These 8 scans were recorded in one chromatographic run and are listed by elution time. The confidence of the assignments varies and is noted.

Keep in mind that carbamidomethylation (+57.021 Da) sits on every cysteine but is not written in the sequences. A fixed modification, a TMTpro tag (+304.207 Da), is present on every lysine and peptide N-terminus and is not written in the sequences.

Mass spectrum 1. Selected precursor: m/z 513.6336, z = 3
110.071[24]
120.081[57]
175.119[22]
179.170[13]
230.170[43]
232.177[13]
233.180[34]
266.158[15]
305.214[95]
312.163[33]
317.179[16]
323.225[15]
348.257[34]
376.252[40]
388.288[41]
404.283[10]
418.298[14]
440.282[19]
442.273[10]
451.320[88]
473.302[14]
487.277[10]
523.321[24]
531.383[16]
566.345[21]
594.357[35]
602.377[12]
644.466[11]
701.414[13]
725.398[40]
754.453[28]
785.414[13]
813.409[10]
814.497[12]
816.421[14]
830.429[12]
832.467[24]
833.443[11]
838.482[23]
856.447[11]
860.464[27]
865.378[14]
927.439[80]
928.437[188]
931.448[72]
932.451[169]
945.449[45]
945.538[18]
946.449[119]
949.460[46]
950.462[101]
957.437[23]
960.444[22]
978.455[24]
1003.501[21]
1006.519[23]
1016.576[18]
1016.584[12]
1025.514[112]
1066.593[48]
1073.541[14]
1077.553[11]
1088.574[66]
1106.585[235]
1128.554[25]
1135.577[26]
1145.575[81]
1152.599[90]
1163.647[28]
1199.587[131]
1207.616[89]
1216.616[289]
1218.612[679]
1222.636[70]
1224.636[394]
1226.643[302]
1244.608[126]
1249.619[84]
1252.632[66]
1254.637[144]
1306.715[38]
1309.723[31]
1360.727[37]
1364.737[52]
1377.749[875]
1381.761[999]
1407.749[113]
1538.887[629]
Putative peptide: AFAMIIDK, carrying a sodium ion in place of a proton (+21.982 Da) at an undetermined site
How sure: 40%
Observed mass: 1537.879 Da
Peak annotations: 1538.887 is precursor | 305.214 is intact tag | 451.320 is y1 | 1088.574 is b7 | 120.081 is F immonium | 725.398 is b4 | 376.252 is b1 | 594.357 is b3 | 348.257 is a1 | 1163.647 is y7 | 523.321 is b2 | 838.482 is b5 | 945.538 is y5 | 1016.576 is y6 | 701.414 is y3 | 814.497 is y4

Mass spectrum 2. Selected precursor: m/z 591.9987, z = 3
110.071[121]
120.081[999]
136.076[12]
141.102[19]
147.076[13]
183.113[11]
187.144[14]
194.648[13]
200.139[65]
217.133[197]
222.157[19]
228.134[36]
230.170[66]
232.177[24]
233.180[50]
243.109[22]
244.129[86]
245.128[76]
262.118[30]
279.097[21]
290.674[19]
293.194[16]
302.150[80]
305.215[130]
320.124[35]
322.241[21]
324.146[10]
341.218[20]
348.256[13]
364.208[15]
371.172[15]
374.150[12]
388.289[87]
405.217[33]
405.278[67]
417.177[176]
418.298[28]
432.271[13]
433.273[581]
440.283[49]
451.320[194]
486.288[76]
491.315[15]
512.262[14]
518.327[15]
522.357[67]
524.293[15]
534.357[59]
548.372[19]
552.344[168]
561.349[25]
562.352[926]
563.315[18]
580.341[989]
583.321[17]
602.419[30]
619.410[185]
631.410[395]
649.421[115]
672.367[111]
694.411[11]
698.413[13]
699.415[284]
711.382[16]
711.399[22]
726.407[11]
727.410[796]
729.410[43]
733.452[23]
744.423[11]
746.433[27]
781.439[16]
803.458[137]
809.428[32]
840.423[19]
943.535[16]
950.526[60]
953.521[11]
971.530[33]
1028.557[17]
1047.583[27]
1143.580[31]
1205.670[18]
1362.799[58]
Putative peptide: QFFPFGDPT(-18.01)K
How sure: 90%
Modified residues: dehydration on T9 | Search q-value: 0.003 | Protein's organism: Rattus norvegicus | Observed mass: 1772.974 Da | Residues whose order the peaks leave open: none
Peak annotations: 120.081 is F immonium | 580.341 is b2 | 727.410 is b3 | 433.273 is b1 | 631.410 is y3 | 699.415 is a3 | 217.133 is int(FP-CO) | 451.320 is y1 | 417.177 is int(PFGD) | 552.344 is a2 | 803.458 is y5 | 305.215 is intact tag | 302.150 is int(PFG) | 245.128 is int(FP) | 405.278 is a1 | 950.526 is y6 | 534.357 is y2 | 729.410 is y4-NH3 | 320.124 is int(FGD) | 971.530 is b5 | 1143.580 is b7 | 746.433 is y4 | 1047.583 is y7 | 563.315 is b2-NH3 | 1028.557 is b6 | 943.535 is a5 | 524.293 is y7++ | 953.521 is b5-H2O

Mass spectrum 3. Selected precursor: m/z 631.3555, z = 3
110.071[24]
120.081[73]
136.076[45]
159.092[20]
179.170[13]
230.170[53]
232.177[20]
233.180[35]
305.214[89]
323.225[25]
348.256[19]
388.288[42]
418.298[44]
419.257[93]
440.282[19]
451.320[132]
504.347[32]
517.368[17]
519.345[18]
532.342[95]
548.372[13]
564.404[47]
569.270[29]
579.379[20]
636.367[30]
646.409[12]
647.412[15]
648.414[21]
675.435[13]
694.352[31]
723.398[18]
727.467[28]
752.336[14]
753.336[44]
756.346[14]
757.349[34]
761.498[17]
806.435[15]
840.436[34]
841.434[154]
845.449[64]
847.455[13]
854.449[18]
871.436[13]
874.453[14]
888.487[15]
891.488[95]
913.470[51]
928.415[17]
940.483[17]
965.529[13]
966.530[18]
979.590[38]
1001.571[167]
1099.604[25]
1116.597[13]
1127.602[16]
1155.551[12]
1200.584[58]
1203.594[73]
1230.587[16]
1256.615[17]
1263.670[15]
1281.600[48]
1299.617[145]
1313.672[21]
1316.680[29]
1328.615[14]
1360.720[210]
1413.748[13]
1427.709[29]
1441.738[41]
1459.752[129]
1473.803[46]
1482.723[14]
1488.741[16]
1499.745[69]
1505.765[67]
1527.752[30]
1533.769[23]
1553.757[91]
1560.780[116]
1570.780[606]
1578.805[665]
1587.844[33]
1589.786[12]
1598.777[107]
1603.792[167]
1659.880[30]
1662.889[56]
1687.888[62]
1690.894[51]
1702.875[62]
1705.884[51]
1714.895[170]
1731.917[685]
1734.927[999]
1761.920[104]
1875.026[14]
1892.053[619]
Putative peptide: NLPFDLTWQK and a sodium ion in place of a proton (+21.982 Da), position not fixed by the fragments
How sure: 40%
Observed mass: 1891.045 Da
Peak annotations: 1892.053 is precursor | 1360.720 is y8 | 451.320 is y1 | 532.342 is b2 | 419.257 is b1 | 305.214 is intact tag | 120.081 is F immonium | 913.470 is b5 | 1473.803 is y9 | 1441.738 is b9 | 979.590 is y5 | 504.347 is a2 | 1099.604 is a7 | 1313.672 is b8 | 579.379 is y2 | 159.092 is W immonium | 1127.602 is b7 | 1263.670 is y7 | 1413.748 is a9 | 1116.597 is y6

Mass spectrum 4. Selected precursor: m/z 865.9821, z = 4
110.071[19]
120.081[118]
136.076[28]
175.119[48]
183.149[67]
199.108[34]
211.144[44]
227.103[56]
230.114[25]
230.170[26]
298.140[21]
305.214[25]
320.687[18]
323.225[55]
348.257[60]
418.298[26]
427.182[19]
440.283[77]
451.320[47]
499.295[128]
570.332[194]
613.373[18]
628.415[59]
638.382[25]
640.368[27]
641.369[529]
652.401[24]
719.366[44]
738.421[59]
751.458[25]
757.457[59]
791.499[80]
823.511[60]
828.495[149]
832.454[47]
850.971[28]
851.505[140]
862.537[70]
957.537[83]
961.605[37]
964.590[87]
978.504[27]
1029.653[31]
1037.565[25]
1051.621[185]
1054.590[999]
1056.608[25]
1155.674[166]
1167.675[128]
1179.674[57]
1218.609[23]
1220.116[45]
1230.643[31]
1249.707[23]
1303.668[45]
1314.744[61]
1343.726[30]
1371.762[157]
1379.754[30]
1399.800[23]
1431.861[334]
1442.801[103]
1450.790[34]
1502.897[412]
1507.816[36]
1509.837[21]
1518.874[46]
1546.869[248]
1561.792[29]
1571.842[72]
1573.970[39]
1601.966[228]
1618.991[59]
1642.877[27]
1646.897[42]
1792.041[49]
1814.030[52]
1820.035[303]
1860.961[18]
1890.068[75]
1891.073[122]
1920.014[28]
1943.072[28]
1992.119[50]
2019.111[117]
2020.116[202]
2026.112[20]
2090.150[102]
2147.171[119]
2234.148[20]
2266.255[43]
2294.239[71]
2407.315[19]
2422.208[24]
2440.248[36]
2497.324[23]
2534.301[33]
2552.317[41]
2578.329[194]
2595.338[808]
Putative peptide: CGPKPPPGFPGLETM(+15.99)LPLLLTAVSEGR at M+2
How sure: 90%
Modified residues: oxidation on M15 | Protein's organism: Rattus norvegicus | Observed mass: 3459.899 Da (M+2 peak) | Residues whose order the peaks leave open: C1-K4, P5-G8, P10-G11, T14-L16, P17-L19, T21-G26
Peak annotations: 1546.869 is b9 | 1051.621 is b4 | 1155.674 is y11 | 120.081 is F immonium | 1814.030 is b12 | 175.119 is y1 | 832.454 is y8 | 1518.874 is a9 | 719.366 is y7 | 850.971 is b11++ | 1943.072 is b13 | 305.214 is intact tag | 1399.800 is b8 | 2026.112 is b14-H2O

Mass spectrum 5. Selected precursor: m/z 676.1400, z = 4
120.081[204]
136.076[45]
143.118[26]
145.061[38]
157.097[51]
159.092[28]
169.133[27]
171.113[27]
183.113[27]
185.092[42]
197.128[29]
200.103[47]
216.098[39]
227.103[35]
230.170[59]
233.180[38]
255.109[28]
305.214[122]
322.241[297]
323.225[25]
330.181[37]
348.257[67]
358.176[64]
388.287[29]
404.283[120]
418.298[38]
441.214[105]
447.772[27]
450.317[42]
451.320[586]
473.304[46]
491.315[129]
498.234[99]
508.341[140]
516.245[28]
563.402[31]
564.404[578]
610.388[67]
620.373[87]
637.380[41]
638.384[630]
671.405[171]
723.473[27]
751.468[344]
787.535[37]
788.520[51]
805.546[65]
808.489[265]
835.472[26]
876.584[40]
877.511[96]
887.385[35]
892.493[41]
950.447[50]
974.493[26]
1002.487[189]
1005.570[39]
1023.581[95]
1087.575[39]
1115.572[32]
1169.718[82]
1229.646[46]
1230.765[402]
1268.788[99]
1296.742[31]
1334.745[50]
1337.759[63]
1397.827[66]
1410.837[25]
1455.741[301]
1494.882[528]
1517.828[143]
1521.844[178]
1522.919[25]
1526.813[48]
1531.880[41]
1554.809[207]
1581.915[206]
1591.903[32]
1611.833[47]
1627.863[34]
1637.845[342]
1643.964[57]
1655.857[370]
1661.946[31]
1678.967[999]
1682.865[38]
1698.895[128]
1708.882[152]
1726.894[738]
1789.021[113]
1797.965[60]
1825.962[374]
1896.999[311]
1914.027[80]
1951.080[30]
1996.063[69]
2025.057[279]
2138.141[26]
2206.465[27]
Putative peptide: VSFLGSQPSPEVTAVAQLLK plus a sodium ion in place of a proton (+21.982 Da), site not determined
How sure: 90%
Protein's organism: Rattus norvegicus | Observed mass: 2700.531 Da
Peak annotations: 1678.967 is y13 | 1726.894 is b14 | 638.384 is b3 | 451.320 is y1 | 564.404 is y2 | 1494.882 is y11 | 1825.962 is b15 | 1655.857 is b13 | 751.468 is b4 | 1637.845 is b13-H2O | 1896.999 is b16 | 1455.741 is b11 | 2025.057 is b17 | 808.489 is b5 | 1554.809 is b12 | 1581.915 is y12 | 120.081 is F immonium | 1708.882 is b14-H2O | 491.315 is b2 | 1698.895 is a14 | 305.214 is intact tag | 404.283 is b1 | 1789.021 is y14-H2O | 877.511 is b6-H2O | 1023.581 is b7 | 620.373 is b3-H2O | 610.388 is a3 | 1397.827 is y10 | 805.546 is y4 | 1797.965 is a15 | 788.520 is y4-NH3 | 157.097 is int(PS-CO) | 1526.813 is a12 | 200.103 is int(AQ) | 473.304 is b2-H2O | 185.092 is int(PS) | 876.584 is y5 | 216.098 is int(SQ) | 1005.570 is b7-H2O | 145.061 is int(GS) | 787.535 is y4-H2O | 1627.863 is a13 | 1661.946 is y13-NH3 | 1951.080 is y16 | 171.113 is int(LG) | 723.473 is a4 | 2138.141 is b18 | 143.118 is int(LG-CO)

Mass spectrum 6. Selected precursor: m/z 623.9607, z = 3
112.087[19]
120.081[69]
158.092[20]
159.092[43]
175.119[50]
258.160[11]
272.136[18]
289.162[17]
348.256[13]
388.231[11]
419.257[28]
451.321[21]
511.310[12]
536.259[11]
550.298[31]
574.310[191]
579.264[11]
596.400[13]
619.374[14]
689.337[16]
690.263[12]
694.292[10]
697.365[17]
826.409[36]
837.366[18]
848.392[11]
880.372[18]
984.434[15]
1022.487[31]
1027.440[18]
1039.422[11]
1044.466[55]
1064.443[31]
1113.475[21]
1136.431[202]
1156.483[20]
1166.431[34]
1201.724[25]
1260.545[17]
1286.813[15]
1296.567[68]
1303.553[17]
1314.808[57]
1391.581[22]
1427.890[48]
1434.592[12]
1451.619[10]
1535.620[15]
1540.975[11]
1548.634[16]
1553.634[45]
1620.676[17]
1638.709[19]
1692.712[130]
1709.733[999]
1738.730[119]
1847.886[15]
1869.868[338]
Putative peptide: NMFEFWDWVGGR with a sodium ion in place of a proton (+21.982 Da); the site is not settled
How sure: 90%
Protein's organism: Rattus norvegicus | Observed mass: 1868.860 Da
Peak annotations: 1869.868 is precursor | 574.310 is y5 | 120.081 is F immonium | 1296.567 is b7 | 175.119 is y1 | 159.092 is W immonium | 1022.487 is y8 | 550.298 is b2 | 419.257 is b1 | 158.092 is y1-NH3 | 1156.483 is y9-NH3 | 112.087 is R-NH3 immonium | 272.136 is y3-NH3 | 697.365 is b3 | 289.162 is y3 | 1303.553 is y10-NH3 | 689.337 is y6 | 1434.592 is y11-NH3 | 388.231 is y4 | 848.392 is b4 | 1451.619 is y11

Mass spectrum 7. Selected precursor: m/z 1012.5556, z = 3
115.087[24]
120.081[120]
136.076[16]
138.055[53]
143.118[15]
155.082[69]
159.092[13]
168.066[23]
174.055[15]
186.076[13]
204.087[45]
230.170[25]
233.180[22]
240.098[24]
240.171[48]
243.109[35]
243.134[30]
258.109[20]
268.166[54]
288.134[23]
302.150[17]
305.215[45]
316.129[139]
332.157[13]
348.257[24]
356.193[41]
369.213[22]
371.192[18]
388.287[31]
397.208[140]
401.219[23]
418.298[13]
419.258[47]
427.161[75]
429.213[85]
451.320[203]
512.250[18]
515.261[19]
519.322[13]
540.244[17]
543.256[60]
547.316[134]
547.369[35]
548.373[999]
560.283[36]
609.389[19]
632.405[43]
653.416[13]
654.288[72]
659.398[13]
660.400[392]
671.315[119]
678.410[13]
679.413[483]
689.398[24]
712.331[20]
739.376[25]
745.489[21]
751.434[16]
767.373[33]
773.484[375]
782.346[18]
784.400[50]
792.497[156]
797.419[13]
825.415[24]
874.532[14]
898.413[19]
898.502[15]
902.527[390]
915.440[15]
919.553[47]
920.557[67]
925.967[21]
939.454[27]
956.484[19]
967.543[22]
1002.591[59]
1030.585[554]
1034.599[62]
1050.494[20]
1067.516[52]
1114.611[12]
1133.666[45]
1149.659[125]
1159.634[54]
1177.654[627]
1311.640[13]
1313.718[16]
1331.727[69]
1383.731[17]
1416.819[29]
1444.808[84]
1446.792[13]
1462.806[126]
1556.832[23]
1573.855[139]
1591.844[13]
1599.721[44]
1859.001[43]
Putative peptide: NQLLEQFPGIEPW(+31.99)LNQIMPK
How sure: 85%
Modified residues: dioxidation on W13 | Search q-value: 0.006 | Protein's organism: Rattus norvegicus | Observed mass: 3034.645 Da | Residues whose order the peaks leave open: P8-G9, P12-L14
Peak annotations: 548.373 is y2 | 1177.654 is b7 | 1030.585 is b6 | 679.413 is y3 | 660.400 is b3 | 902.527 is b5 | 773.484 is b4 | 451.320 is y1 | 792.497 is y4 | 397.208 is int(PGIE) | 316.129 is int(PW(+31.99)) | 1573.855 is b11 | 547.316 is b2 | 1462.806 is y9 | 1149.659 is a7 | 120.081 is F immonium | 671.315 is int(PW(+31.99)LNQ) | 429.213 is int(PW(+31.99)L) | 1444.808 is b10 | 155.082 is int(PG) | 1331.727 is b9 | 920.557 is y5 | 1034.599 is y6 | 543.256 is int(PW(+31.99)LN) | 1002.591 is a6 | 1159.634 is b7-H2O | 268.166 is int(PGI) | 784.400 is int(PW(+31.99)LNQI) | 419.258 is b1 | 305.215 is intact tag | 1859.001 is y13 | 632.405 is a3 | 356.193 is int(LNQ) | 243.109 is int(NQ) | 243.134 is int(LE) | 1416.819 is a10 | 240.098 is int(EQ-H2O) | 1556.832 is b11-NH3 | 288.134 is int(PW(+31.99)-CO) | 745.489 is a4 | 258.109 is int(EQ) | 712.331 is int(PGIEPW(+31.99)) | 371.192 is int(LEQ) | 302.150 is int(FPG) | 1313.718 is b9-H2O | 874.532 is a5 | 1591.844 is y10 | 159.092 is W immonium | 519.322 is a2

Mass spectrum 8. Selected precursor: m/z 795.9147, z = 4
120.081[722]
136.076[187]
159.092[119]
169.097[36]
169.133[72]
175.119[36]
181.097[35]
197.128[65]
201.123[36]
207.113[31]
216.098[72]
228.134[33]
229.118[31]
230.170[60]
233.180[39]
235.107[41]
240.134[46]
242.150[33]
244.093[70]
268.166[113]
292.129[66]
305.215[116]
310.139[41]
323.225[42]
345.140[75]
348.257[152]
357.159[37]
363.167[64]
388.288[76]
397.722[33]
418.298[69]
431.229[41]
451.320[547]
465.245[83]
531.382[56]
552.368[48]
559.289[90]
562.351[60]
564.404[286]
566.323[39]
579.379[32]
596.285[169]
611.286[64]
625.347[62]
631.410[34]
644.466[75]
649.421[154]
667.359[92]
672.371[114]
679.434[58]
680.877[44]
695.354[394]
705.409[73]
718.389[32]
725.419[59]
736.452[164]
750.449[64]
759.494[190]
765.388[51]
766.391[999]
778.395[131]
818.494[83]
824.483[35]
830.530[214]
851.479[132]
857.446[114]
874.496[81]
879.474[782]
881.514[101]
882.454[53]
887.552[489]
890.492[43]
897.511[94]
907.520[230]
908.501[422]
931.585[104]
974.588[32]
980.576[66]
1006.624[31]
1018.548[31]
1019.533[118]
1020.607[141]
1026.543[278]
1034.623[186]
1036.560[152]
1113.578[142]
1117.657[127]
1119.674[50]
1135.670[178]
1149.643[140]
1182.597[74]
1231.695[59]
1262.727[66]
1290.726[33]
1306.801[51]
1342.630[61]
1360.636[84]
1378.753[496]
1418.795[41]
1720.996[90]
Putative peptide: CMVALFSSCPVAYQILQGN(+0.98)GDLK
How sure: 99%
Modified residues: deamidation on N19 | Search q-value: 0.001 | Protein's organism: Rattus norvegicus | Observed mass: 3179.630 Da | Residues whose order the peaks leave open: S8-C9, P10-Q14
Peak annotations: 766.391 is b4 | 879.474 is b5 | 120.081 is F immonium | 451.320 is y1 | 908.501 is y6 | 695.354 is b3 | 564.404 is y2 | 1026.543 is b6 | 136.076 is Y immonium | 596.285 is b2 | 736.452 is y4 | 1036.560 is y7 | 1113.578 is b7 | 1149.643 is y8 | 851.479 is y5 | 1019.533 is y7-NH3 | 305.215 is intact tag | 672.371 is int(PVAYQI) | 268.166 is int(PVA) | 667.359 is a3 | 559.289 is int(PVAYQ) | 1360.636 is b9 | 465.245 is b1 | 1182.597 is b8-H2O | 169.133 is int(PV-CO) | 1262.727 is y9 | 292.129 is int(YQ) | 197.128 is int(PV) | 363.167 is int(AYQ) | 1342.630 is b9-H2O | 679.434 is y3 | 890.492 is y6-H2O | 235.107 is int(FS) | 431.229 is int(PVAY) | 566.323 is y8-H2O++ | 357.159 is int(CPV) | 201.123 is int(DL-CO) | 242.150 is int(QI) | 1018.548 is y7-H2O | 229.118 is int(DL) | 207.113 is int(FS-CO)

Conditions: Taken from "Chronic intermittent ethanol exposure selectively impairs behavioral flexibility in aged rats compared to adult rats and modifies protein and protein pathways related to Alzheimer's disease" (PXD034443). The sample was sourced from Rattus norvegicus. Sample details: material: hippocampus; time: aged (70 weeks old at start); tmt mix: ethanol gavage and water gavage rats; fraction: 5. The sample was digested using trypsin. Acquisition instrument: Q Exactive HF.